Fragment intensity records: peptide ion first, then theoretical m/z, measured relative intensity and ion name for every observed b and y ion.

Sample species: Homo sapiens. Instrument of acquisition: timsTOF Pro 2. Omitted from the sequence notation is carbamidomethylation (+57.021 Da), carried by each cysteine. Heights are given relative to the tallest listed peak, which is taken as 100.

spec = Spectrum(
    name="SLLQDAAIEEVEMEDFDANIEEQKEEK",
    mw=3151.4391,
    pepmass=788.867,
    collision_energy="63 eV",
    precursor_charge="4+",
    peaks={276.155: (82, "y2"), 314.207: (61, "b3"), 405.198: (100, "y3"), 442.266: (39, "b4"), 460.222: (85, "y7++"), 516.764: (100, "y8++"), 533.293: (78, "y4"), 557.293: (19, "b5"), 628.330: (60, "b6"), 661.352: (26, "y5"), 666.818: (61, "y11++"), 699.367: (30, "b7"), 740.352: (45, "y12++"), 790.394: (33, "y6"), 797.865: (38, "y13++"), 812.451: (93, "b8"), 862.386: (32, "y14++"), 919.437: (49, "y7"), 927.907: (74, "y15++"), 941.494: (39, "b9"), 992.428: (51, "y16++"), 1032.521: (39, "y8"), 1041.962: (50, "y17++"), 1070.536: (54, "b10"), 1146.564: (73, "y9"), 1217.601: (18, "y10"), 1263.065: (46, "y21++"), 1332.628: (31, "y11"), 1479.696: (37, "y12"), 1594.723: (52, "y13"), 1723.766: (17, "y14"), 1983.849: (39, "y16")}
)

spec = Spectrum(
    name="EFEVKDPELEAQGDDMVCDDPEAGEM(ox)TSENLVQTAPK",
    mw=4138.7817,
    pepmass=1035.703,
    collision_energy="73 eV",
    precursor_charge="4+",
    peaks={244.166: (64, "y2"), 277.118: (93, "b2"), 315.203: (78, "y3"), 406.161: (77, "b3"), 416.250: (81, "y4"), 505.229: (62, "b4"), 544.269: (57, "b9++"), 544.309: (47, "y5"), 594.317: (60, "y11++"), 608.790: (60, "b10++"), 633.324: (18, "b5"), 643.377: (100, "y6"), 644.309: (64, "b11++"), 732.356: (57, "y13++"), 736.849: (70, "b13++"), 748.351: (35, "b6"), 756.461: (37, "y7"), 760.867: (37, "y14++"), 796.385: (67, "y15++"), 845.404: (45, "b7"), 851.876: (42, "b15++"), 870.504: (53, "y8"), 909.433: (60, "y17++"), 917.396: (45, "b16++"), 966.930: (44, "b17++"), 966.946: (62, "y18++"), 974.447: (55, "b8"), 999.547: (50, "y9"), 1086.579: (34, "y10"), 1087.531: (21, "b9"), 1104.459: (44, "b19++"), 1104.475: (70, "y20++"), 1154.009: (45, "y21++"), 1187.627: (40, "y11"), 1216.573: (38, "b10"), 1287.610: (31, "b11"), 1334.662: (36, "y12"), 1415.669: (61, "b12"), 1463.705: (26, "y13"), 1520.726: (31, "y14"), 1583.678: (56, "y29++"), 1587.717: (45, "b14"), 1591.763: (36, "y15"), 1817.859: (35, "y17"), 1932.853: (19, "b17"), 1932.885: (21, "y18"), 1948.819: (39, "b35++")}
)

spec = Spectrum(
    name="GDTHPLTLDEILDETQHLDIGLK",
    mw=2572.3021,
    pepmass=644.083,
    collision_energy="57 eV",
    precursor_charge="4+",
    peaks={317.218: (45, "y3"), 411.162: (43, "b4"), 430.302: (38, "y4"), 508.215: (45, "b5"), 512.793: (77, "y9++"), 545.329: (67, "y5"), 634.828: (100, "y11++"), 658.413: (40, "y6"), 722.347: (33, "b7"), 835.431: (10, "b8"), 923.531: (21, "y8"), 950.458: (38, "b9"), 1024.579: (25, "y9"), 1079.500: (45, "b10"), 1153.621: (23, "y10"), 1192.584: (21, "b11"), 1381.732: (23, "y12")}
)

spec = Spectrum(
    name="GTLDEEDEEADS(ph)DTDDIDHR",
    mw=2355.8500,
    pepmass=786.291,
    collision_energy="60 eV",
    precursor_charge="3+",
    peaks={175.119: (29, "y1"), 312.178: (100, "y2"), 387.187: (19, "b4"), 427.205: (27, "y3"), 436.199: (8, "y7++"), 516.230: (10, "b5"), 540.289: (32, "y4"), 577.211: (29, "y9++"), 655.316: (24, "y5"), 670.244: (25, "y11++"), 734.765: (23, "y12++"), 770.343: (31, "y6"), 799.286: (14, "y13++"), 856.800: (27, "y14++"), 871.390: (29, "y7"), 889.342: (3, "b8"), 921.321: (23, "y15++"), 985.842: (10, "y16++"), 986.417: (15, "y8"), 1018.385: (7, "b9"), 1099.898: (30, "y18++"), 1153.416: (32, "y9"), 1268.443: (18, "y10"), 1339.480: (7, "y11"), 1468.522: (3, "y12"), 1712.592: (8, "y14")}
)

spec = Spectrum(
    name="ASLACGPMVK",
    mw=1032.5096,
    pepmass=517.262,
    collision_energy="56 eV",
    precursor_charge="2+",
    peaks={246.181: (100, "y2"), 272.160: (90, "b3"), 343.198: (51, "b4"), 377.222: (65, "y3"), 474.274: (77, "y4"), 531.296: (78, "y5"), 560.250: (56, "b6"), 691.327: (98, "y6"), 762.364: (100, "y7"), 875.448: (21, "y8")}
)

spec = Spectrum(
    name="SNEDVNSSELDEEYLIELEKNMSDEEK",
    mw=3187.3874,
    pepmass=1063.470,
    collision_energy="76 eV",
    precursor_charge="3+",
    peaks={331.125: (61, "b3"), 446.152: (67, "b4"), 545.220: (57, "b5"), 607.257: (49, "y5"), 659.263: (54, "b6"), 738.297: (61, "y6"), 746.295: (41, "b7"), 852.340: (59, "y7"), 980.435: (62, "y8"), 1114.020: (60, "y18++"), 1222.562: (82, "y10"), 1265.573: (100, "y21++"), 1322.595: (62, "y22++"), 1429.642: (55, "y24++"), 1494.164: (55, "y25++")}
)